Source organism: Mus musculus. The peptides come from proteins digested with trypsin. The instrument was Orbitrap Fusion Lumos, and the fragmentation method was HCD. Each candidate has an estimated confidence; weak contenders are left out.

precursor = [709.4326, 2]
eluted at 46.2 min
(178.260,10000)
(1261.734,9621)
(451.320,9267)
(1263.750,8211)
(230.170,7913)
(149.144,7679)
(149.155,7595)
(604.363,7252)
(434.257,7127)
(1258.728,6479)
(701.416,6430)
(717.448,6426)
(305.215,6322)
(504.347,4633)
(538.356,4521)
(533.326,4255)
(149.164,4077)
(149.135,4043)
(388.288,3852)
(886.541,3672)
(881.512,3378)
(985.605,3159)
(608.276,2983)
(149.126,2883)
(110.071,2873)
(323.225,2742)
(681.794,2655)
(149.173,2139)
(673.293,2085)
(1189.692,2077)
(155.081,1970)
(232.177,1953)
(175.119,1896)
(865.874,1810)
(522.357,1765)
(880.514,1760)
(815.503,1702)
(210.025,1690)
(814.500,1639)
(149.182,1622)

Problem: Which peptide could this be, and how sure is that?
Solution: (+304.21)-EVAIYSK(+304.21)
Match confidence: 0.99

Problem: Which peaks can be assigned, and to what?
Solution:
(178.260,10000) ?
(1261.734,9621) ?
(451.320,9267) y1
(1263.750,8211) ?
(230.170,7913) ?
(149.144,7679) ?
(149.155,7595) ?
(604.363,7252) b3
(434.257,7127) b1
(1258.728,6479) ?
(701.416,6430) y3
(717.448,6426) b4
(305.215,6322) intact tag
(504.347,4633) ?
(538.356,4521) y2
(533.326,4255) b2
(149.164,4077) ?
(149.135,4043) ?
(388.288,3852) ?
(886.541,3672) ?
(881.512,3378) ?
(985.605,3159) ?
(608.276,2983) ?
(149.126,2883) ?
(110.071,2873) ?
(323.225,2742) ?
(681.794,2655) ?
(149.173,2139) ?
(673.293,2085) ?
(1189.692,2077) ?
(155.081,1970) ?
(232.177,1953) ?
(175.119,1896) ?
(865.874,1810) ?
(522.357,1765) ?
(880.514,1760) b5
(815.503,1702) y4 iso1
(210.025,1690) ?
(814.500,1639) y4
(149.182,1622) ?

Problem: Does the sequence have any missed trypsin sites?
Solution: Count: 0.

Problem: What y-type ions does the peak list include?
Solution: y1, y2, y3 and y4.